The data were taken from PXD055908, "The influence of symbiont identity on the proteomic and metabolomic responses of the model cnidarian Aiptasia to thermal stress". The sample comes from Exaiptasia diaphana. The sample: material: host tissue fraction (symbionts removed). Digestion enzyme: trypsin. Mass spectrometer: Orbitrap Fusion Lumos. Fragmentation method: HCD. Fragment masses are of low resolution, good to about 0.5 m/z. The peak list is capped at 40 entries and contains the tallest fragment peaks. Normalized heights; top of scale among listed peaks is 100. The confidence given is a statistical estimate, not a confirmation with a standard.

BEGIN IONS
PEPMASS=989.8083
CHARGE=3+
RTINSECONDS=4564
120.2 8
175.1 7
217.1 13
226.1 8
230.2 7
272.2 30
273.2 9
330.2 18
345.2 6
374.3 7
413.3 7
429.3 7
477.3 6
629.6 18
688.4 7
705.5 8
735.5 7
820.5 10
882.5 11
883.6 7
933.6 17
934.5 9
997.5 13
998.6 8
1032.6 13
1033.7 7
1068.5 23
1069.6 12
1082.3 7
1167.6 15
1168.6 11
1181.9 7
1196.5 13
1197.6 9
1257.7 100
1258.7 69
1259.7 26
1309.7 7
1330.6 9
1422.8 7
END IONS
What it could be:
1. EENINHSSEGVLVTQYVADFFVDQAR	90%
PTMs: none
Elemental formula: C130H195N35O45
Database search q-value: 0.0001
Precursor neutral mass: 2966.403 Da
Order not fixed by the main ion series: E1-V11, V13-Q15, F21-D23, Q24-A25
Fragment matches: 120.2 imm F, 175.1 y1, 345.2 a3, 374.3 y3, 735.5 y6, 882.5 y7, 883.6 y7 13C, 997.5 y8, 998.6 y8 13C, 1068.5 y9, 1069.6 y9 13C, 1167.6 y10, 1168.6 y10 13C, 1196.5 b11, 1197.6 b11 13C, 1309.7 b12, 1330.6 y11